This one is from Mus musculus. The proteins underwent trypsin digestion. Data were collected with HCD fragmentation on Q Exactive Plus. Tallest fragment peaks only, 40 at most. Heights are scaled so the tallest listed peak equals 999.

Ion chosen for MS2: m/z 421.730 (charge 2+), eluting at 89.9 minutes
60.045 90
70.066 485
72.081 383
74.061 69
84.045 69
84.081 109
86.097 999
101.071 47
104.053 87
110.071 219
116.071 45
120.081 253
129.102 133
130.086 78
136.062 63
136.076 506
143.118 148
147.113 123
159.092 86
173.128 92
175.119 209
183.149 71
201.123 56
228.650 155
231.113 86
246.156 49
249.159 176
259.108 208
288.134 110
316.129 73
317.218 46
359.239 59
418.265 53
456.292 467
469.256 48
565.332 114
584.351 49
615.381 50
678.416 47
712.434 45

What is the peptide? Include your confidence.
(pyro)-QFGAPLAR
Confidence: 99%

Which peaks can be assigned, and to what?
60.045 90 n/a
70.066 485 P immonium
72.081 383 n/a
74.061 69 n/a
84.045 69 a1
84.081 109 n/a
86.097 999 L/I immonium
101.071 47 Q immonium
104.053 87 n/a
110.071 219 n/a
116.071 45 n/a
120.081 253 F immonium
129.102 133 n/a
130.086 78 n/a
136.062 63 n/a
136.076 506 n/a
143.118 148 n/a
147.113 123 n/a
159.092 86 n/a
173.128 92 n/a
175.119 209 y1
183.149 71 n/a
201.123 56 n/a
228.650 155 y4^2+
231.113 86 a2
246.156 49 y2
249.159 176 n/a
259.108 208 b2
288.134 110 a3
316.129 73 b3
317.218 46 n/a
359.239 59 y3
418.265 53 n/a
456.292 467 y4
469.256 48 n/a
565.332 114 n/a
584.351 49 y6
615.381 50 n/a
678.416 47 n/a
712.434 45 n/a

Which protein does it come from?
Isobutyryl-CoA dehydrogenase, mitochondrial (Acad8, Q9D7B6), residues 302 to 309.

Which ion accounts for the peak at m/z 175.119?
The peak at m/z 175.119 is y1: the last residue (R), charge 1+.

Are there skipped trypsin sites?
Count: 0.

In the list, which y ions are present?
y1, y2, y3, y4 and y6.